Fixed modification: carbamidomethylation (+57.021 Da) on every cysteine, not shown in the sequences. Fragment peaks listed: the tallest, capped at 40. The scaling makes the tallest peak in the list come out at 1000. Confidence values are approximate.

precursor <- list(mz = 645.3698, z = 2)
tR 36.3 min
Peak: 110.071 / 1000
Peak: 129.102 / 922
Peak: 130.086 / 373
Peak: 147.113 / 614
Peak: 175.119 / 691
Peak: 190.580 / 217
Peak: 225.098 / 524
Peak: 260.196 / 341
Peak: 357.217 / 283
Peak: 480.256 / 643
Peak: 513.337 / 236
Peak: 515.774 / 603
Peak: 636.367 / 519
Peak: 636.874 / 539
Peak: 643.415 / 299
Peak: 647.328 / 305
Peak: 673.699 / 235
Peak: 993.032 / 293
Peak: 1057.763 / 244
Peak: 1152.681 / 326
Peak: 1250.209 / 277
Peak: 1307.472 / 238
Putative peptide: HSTAHLLAQAIK (99%)
PTMs: none; Calculated mass: 1288.7252 Da; Share of listed intensity explained: 72%; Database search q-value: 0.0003; Protein match: Threonine--tRNA ligase (thrS, A0ABM5LZS5); Position in protein: 76-87; Taxon: Bacillus atrophaeus; Observed mass: 1288.725 Da
Fragment assignments:
110.071: imm. H
129.102: y1-H2O
130.086: y1-NH3
147.113: y1
225.098: b2
260.196: y2
480.256: b9(2+)
515.774: b10(2+)
636.367: prec-H2O(2+)
636.874: prec-H2O(2+) isotope
643.415: y6
647.328: b6
1152.681: y11

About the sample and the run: Organism(s): Bacillus atrophaeus ATCC 9372. The proteins were cleaved with trypsin. MS used: Q Exactive HF.